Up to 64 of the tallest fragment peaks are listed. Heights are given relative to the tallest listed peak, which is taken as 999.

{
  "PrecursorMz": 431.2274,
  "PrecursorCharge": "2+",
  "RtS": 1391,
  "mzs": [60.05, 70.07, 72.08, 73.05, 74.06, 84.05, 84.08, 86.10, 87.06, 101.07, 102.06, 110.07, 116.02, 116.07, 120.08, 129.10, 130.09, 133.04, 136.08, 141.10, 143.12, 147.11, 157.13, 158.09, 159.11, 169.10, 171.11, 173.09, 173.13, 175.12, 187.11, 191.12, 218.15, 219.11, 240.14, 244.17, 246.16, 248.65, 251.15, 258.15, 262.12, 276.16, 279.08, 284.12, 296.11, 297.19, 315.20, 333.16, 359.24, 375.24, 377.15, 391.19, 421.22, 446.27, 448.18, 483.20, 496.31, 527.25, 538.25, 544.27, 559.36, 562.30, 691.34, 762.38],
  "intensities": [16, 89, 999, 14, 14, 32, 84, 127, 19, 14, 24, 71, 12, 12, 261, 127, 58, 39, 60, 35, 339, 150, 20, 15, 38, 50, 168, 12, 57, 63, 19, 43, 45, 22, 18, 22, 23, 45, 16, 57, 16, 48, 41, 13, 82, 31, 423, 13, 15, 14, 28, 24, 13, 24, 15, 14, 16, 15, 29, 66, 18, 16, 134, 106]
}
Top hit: VAFNDPAK
Conf.: confident
Modified residues: none
Calculated monoisotopic mass: 860.4392 Da
Mass error: +1.2 ppm
Matched intensity: 74%
Backbone bonds with an ion: 6 of 7
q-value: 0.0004
Organism: Gibberella zeae
Order not fixed by the main ion series: N4-D5
Annotated peaks: Imm-V at 72.08, y3 at 315.20, a2 at 143.12, Imm-F at 120.08, b2 at 171.11, y1 at 147.11, y6 at 691.34, y1-18 at 129.10, y7 at 762.38, Imm-P at 70.07, Imm-K-17 at 84.08, y5 at 544.27, y1-17 at 130.09, PA internal at 169.10, y2 at 218.15, AF-28 internal at 191.12, PA-28 internal at 141.10, y3-18 at 297.19, FND internal at 377.15, AF internal at 219.11, Imm-N at 87.06, FN internal at 262.12, y5-17 at 527.25, AFND internal at 448.18, DPA internal at 284.12, AFN internal at 333.16

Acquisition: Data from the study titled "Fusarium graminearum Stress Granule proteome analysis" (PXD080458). Sample organism: Fusarium graminearum. Sample conditions: extract: stress granule-enriched fraction. Protease: trypsin. Which instrument? Q Exactive.